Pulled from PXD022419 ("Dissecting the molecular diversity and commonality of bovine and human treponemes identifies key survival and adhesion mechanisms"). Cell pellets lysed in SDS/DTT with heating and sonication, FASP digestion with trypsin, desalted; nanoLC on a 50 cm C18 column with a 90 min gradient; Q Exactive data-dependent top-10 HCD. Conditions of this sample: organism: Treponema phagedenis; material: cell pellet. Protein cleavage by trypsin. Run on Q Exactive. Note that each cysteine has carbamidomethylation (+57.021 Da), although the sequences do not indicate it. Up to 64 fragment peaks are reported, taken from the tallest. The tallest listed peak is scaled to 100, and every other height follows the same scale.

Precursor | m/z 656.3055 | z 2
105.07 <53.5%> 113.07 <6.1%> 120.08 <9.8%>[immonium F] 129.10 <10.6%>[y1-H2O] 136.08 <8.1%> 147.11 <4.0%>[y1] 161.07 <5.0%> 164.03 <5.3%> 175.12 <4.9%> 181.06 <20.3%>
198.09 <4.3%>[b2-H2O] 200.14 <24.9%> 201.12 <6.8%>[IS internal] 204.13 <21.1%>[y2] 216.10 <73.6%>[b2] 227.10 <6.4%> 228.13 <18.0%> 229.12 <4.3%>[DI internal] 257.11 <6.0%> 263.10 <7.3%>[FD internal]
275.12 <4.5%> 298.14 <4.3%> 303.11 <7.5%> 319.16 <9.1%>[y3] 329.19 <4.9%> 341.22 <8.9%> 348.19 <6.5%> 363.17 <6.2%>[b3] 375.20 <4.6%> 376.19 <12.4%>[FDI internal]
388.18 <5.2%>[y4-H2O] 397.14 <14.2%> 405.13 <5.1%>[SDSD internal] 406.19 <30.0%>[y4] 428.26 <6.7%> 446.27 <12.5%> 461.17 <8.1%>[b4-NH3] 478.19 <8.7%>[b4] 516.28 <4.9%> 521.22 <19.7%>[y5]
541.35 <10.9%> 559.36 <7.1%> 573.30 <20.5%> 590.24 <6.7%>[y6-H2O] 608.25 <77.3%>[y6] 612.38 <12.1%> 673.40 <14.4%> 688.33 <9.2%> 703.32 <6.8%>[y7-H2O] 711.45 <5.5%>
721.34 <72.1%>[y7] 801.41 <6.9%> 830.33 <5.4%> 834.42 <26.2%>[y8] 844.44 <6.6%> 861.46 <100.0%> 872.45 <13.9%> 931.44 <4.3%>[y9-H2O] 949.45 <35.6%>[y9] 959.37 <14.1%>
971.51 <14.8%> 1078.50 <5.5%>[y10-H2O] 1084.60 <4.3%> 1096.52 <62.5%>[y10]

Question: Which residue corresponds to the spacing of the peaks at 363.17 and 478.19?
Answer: The interval measures 115.02 and matches aspartate (D), residue mass 115.03.

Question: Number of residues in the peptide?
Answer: Length: 12 residues.

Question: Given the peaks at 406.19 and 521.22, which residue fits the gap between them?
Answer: Measured gap 115.03 versus residue mass 115.03: a match to aspartate (D).

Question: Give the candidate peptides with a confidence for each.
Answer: SQFDIISDSDGK (confidence 0.99)
Looks chimeric with: NIIVAIDGPAGSGK/2 at m/z 656.37, with b2 228.13, b3 341.22, y4 348.19, y6 516.28, y7 573.30, y8 688.33, y9 801.41, y10 872.45, y11 971.51, y12 1084.60